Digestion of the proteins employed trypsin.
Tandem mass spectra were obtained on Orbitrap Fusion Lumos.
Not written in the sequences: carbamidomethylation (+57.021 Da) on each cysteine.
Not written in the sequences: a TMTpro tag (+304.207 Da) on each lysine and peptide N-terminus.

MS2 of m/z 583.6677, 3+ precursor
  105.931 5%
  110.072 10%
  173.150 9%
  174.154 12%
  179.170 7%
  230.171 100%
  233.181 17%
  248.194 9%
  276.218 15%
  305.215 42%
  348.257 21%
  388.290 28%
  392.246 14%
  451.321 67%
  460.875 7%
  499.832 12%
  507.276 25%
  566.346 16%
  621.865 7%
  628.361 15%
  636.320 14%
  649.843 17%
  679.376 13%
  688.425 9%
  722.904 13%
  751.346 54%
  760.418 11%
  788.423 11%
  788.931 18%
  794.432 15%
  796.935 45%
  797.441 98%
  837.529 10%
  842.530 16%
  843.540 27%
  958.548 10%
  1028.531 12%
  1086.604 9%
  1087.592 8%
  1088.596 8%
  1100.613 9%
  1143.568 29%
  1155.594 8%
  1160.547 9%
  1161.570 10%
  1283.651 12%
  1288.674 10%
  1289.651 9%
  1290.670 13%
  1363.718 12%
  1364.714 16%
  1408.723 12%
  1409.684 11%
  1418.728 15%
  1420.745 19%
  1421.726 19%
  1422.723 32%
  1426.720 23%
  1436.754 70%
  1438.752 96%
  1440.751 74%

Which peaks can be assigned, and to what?
305.215 whole tag, 392.246 b1, 451.321 y1, 499.832 y3++, 507.276 b2, 566.346 y2, 621.865 y5++, 636.320 b3, 649.843 b6++, 679.376 y6++, 751.346 b4

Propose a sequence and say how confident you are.
SDEDKDK [very high]

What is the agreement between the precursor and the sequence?
Error +2.2 ppm vs. calculated m/z 583.6664.